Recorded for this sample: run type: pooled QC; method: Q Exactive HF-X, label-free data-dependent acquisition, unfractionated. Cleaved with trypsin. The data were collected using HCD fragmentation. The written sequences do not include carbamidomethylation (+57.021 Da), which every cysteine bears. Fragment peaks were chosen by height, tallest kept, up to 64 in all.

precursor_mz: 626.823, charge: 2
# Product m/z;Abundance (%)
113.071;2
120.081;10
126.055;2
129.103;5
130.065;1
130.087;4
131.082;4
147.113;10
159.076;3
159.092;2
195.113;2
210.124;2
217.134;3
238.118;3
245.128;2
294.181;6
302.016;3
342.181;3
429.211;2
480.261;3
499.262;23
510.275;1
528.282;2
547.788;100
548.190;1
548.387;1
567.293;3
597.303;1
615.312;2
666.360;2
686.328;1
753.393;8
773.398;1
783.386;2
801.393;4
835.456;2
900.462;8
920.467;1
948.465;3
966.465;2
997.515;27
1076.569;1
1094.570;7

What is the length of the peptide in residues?
It contains 11 residues.

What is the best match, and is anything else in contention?
#1 GTPPFSVSWFK, near certain

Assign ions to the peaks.
y1 at 147.11; y2 at 294.18; y3 at 480.26; y4 at 567.29; y5 at 666.36; y6 at 753.39; y7 at 900.46; y8 at 997.52; y8^2+ at 499.26; y9 at 1094.57; y9^2+ at 547.79; b2 at 159.08; y1-18 at 129.10; y1-17 at 130.09; b3-18 at 238.12; a2 at 131.08; internal PP at 195.11; internal PF-28 at 217.13; internal PF at 245.13; internal PPF at 342.18; internal PPFS at 429.21; internal PPFSV at 528.28; internal PPFSVS at 615.31; immonium F at 120.08; immonium W at 159.09